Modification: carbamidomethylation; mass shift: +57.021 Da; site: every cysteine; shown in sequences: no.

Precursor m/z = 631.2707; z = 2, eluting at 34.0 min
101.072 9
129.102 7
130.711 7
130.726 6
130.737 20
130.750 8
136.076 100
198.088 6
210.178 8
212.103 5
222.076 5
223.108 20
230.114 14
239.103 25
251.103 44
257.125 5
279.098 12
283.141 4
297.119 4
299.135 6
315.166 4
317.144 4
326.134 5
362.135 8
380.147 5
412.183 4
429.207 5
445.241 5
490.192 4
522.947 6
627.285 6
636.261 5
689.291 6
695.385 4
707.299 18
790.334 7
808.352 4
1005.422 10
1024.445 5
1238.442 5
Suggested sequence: DYTQQATQSYG, 99%
Modified residues: none
Molecular formula: C53H76N14O22
Protein match: RNA-binding protein FUS (FUS, P35637)
Location: 5-15
Species: Homo sapiens
Observed mass: 1260.527 Da
Annotation:
imm Q: 101.072
imm Y: 136.076
internal TQ-18: 212.103
internal TQ: 230.114
y2: 239.103
a2: 251.103
internal QQ: 257.125
b2: 279.098
internal TQS-18: 299.135
internal TQS: 317.144
y3: 326.134
b3-18: 362.135
b3: 380.147
internal TQQA: 429.207
b4-18: 490.192
b5: 636.261
b6-18: 689.291
b6: 707.299
b7-18: 790.334
b7: 808.352
b9-18: 1005.422

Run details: The sample derives from Homo sapiens. The peptides were analyzed without enzymatic digestion. The peptides were measured on Q Exactive HF.